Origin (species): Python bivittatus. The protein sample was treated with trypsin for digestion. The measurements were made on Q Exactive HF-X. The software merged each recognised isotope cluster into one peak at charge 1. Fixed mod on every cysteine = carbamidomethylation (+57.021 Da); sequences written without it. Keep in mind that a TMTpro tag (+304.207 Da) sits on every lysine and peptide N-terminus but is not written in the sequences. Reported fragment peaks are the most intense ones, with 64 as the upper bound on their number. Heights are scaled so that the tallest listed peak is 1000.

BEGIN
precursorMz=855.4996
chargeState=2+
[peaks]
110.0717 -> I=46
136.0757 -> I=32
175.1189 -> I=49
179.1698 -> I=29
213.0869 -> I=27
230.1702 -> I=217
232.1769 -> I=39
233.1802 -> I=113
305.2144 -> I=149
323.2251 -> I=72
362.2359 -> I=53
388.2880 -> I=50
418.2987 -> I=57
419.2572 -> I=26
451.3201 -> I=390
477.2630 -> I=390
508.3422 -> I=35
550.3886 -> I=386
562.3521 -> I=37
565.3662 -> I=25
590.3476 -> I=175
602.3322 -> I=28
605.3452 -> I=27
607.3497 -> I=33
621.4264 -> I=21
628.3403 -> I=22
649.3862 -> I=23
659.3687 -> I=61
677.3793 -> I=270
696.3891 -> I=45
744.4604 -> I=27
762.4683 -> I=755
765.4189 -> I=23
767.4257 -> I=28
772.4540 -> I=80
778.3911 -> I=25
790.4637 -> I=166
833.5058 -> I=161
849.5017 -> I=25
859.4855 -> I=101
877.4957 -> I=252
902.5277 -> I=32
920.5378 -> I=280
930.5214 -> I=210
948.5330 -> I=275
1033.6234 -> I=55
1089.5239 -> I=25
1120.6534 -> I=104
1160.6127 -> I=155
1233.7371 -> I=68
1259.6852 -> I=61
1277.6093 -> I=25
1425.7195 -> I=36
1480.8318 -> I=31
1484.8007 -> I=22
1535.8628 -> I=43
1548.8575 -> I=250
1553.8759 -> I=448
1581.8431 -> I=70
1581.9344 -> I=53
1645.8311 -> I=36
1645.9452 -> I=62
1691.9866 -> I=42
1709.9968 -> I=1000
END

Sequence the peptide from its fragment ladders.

A neutral mass of 1708.985 Da follows from the precursor at m/z 855.4996 with charge 2+.

y ladder from the C-terminus, baseline water + proton = 19.018:
y1 451.3201: +432.3023 = K(+304.21)
y2 550.3886: +99.0685 = V
y4 762.4683: +212.0797 = a gap (could be D + P, in either order)
y5 833.5058: +71.0375 = A
y6 920.5378: +87.0320 = S
y7 1033.6234: +113.0856 = L/I
y8 1120.6534: +87.0300 = S
y9 1233.7371: +113.0837 = L/I
The whole peptide (MH+) lies 476.25 above the last y ion, matching a gap (could be D + G, after taking off the terminal +304.21, in either order)

Starting from a proton (1.007), the b series reads from the N-terminus:
b1 362.2359: +361.2286 = G with the terminal +304.21
b2 477.2630: +115.0271 = D
b3 590.3476: +113.0846 = L/I
b4 677.3793: +87.0317 = S
b5 790.4637: +113.0844 = L/I
b6 877.4957: +87.0320 = S
b7 948.5330: +71.0373 = A
b9 1160.6127: +212.0797 = a gap (could be D + P, in either order)
b10 1259.6852: +99.0725 = V
How far from the last b ion to MH+ minus water? 432.30 = K(+304.21)

Reading, N- to C-terminus: GDLSLSA[212.0797]VK (unresolved stretches are given as masses). I and L are not distinguished.

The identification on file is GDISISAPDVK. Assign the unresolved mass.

Gap 212.0797 -> PD (212.080)
Whole peptide: calculated 1708.986 Da, measured 1708.985.

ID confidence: 0.99
Fragment ions: 213.0869: int PD, 305.2144: whole tag, 362.2359: b1+, 451.3201: y1+, 477.2630: b2+, 550.3886: y2+, 562.3521: a3+, 590.3476: b3+, 649.3862: a4+, 659.3687: b4-H2O+, 677.3793: b4+, 744.4604: y4-H2O+, 762.4683: y4+, 772.4540: b5-H2O+, 790.4637: b5+, 833.5058: y5+, 849.5017: a6+, 859.4855: b6-H2O+, 877.4957: b6+, 902.5277: y6-H2O+, 920.5378: y6+, 930.5214: b7-H2O+, 948.5330: b7+, 1033.6234: y7+, 1120.6534: y8+, 1160.6127: b9+, 1233.7371: y9+, 1259.6852: b10+, 1709.9968: p+